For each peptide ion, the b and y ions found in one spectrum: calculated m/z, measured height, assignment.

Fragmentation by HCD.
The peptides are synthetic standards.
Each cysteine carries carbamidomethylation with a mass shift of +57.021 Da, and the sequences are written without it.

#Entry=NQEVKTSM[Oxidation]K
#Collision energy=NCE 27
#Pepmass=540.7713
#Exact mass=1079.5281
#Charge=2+
m/z	相対強度	帰属
147.113	25	y1
243.109	89	b2
294.148	8	y2
355.199	2	y6++
372.151	47	b3
381.180	16	y3
419.721	6	y7++
471.220	20	b4
482.228	40	y4
483.750	42	y8++
599.315	2	b5
610.323	42	y5
700.362	7	b6
709.391	54	y6
787.394	6	b7
838.434	100	y7
934.430	10	b8

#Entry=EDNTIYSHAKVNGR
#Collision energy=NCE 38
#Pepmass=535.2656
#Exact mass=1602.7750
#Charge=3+
m/z	相対強度	帰属
175.119	28	y1
232.140	8	y2
245.077	12	b2
322.696	4	y6++
346.183	29	y3
359.120	2	b3
391.225	63	y7++
434.741	47	y8++
445.252	41	y4
516.273	68	y9++
572.815	19	y10++
573.347	63	y5
644.384	100	y6
781.443	27	y7
868.475	37	y8
1031.538	24	y9

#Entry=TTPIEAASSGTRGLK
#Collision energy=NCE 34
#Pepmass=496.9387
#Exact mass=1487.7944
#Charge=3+
m/z	相対強度	帰属
147.113	35	y1
159.113	2	y3++
203.103	55	b2
260.197	2	y2
316.198	2	y6++
317.218	5	y3
359.714	9	y7++
403.230	25	y8++
438.749	25	y9++
473.319	2	y4
474.267	42	y10++
538.788	100	y11++
574.367	4	y5
595.330	56	y12++
631.389	27	y6
643.857	86	y13++
718.421	40	y7
805.453	73	y8
876.490	51	y9
947.527	58	y10
1076.569	72	y11
1189.654	11	y12